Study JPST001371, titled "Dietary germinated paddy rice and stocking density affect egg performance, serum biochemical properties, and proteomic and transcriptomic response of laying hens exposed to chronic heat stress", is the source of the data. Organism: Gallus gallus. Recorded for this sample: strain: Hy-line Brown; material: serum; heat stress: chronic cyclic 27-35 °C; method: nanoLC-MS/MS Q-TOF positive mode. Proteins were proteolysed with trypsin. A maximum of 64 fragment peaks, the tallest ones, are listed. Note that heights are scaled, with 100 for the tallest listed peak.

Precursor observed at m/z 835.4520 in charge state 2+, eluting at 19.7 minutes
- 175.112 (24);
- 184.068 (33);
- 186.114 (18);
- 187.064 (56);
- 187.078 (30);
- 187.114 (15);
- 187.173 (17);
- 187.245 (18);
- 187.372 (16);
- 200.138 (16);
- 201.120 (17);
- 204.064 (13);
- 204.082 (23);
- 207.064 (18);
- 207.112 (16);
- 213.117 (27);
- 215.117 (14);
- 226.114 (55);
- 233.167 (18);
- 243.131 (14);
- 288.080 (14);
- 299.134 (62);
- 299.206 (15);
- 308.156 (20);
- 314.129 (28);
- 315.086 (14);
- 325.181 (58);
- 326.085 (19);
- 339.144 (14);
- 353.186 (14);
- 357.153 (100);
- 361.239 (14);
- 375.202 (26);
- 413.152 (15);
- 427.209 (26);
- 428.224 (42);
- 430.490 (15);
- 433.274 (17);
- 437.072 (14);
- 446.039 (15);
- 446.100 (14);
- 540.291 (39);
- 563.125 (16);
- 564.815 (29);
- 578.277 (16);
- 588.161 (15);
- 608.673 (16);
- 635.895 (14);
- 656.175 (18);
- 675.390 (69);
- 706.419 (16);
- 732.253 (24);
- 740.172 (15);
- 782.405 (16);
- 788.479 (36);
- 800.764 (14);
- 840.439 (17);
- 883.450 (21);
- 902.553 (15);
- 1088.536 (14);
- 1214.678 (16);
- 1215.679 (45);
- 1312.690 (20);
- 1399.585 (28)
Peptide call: MPQVPTDLLLETGKK (90%)
Mods: none
Elemental formula: C74H128N18O23S
Theoretical neutral mass: 1668.9120 Da
Intensity explained: 16%
Bond coverage: 5 of 14
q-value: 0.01
Measured neutral mass: 1668.889 Da
Matched peaks:
339.144: b3-H2O
357.153: b3
433.274: y4
675.390: y6
788.479: y7
1214.678: y11